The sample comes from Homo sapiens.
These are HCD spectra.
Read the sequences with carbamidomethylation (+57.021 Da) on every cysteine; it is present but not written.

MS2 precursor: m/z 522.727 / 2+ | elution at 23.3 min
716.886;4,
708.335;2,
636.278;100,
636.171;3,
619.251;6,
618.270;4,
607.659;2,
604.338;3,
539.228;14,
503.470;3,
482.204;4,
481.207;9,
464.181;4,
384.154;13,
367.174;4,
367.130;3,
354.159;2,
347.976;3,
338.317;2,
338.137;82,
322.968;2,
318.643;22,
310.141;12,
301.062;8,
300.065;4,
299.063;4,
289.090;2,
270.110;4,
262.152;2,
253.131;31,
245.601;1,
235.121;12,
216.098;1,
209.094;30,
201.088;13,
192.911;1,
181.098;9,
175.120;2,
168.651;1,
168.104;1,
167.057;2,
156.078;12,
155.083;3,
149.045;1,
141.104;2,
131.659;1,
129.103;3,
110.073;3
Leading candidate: [Gln->pyro-Glu]-QPEAPGDNPH (confidence 99%)
Mods: cyclisation to pyroglutamate on the N-terminus
Formula: C44H61N13O17
Calculated monoisotopic mass: 1043.4308 Da
Intensity explained: 85%
Cleavages seen: 8 of 9
Protein match: FHF complex subunit HOOK-interacting protein 2B (FHIP2B, Q86V87)
Location: 422-431
Species: Homo sapiens
Precursor neutral mass: 1043.439 Da
Peak annotations: [(156.078, "y1"), (253.131, "y2"), (367.174, "y3"), (482.204, "y4"), (539.228, "y5"), (636.278, "y6"), (318.643, "y6 2+"), (354.159, "y7 2+"), (209.094, "b2"), (338.137, "b3"), (235.121, "y2-H2O"), (618.270, "y6-H2O"), (619.251, "y6-NH3"), (181.098, "a2"), (310.141, "a3"), (155.083, "internal PG"), (201.088, "internal EA"), (270.110, "internal PGD"), (384.154, "internal PGDN"), (481.207, "internal PGDNP"), (110.073, "immonium H")]